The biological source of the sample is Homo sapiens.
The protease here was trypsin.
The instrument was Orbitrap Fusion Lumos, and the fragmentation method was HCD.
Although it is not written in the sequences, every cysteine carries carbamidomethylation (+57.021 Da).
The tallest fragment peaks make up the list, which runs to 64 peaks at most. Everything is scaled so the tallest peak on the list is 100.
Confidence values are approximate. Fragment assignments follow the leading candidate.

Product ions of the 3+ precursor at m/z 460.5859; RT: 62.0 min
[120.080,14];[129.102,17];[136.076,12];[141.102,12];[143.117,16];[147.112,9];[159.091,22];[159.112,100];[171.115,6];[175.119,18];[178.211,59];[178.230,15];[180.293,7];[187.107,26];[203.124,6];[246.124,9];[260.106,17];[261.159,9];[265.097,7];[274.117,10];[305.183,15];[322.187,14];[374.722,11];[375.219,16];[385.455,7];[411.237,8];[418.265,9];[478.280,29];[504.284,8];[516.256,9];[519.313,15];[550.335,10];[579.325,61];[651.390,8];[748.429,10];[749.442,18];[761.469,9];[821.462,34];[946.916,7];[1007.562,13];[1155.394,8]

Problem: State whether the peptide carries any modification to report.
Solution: Yes, report a diglycine remnant of ubiquitin on K6.

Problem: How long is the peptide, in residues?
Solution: Number of residues: 11.

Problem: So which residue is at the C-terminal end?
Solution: Arginine [R].

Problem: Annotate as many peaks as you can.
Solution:
175.119	y(1)
322.187	y(2)
478.280	y(4)
579.325	y(5)
821.462	y(6)
411.237	y(6)++
1007.562	y(7)
504.284	y(7)++
187.107	b(2)
159.112	a(2)
246.124	internal-SW-CO
274.117	internal-SW
516.256	internal-SWK(gg)
120.080	imm(F)
159.091	imm(W)

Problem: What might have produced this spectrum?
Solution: SVVSWK(gg)TGVFR (99%)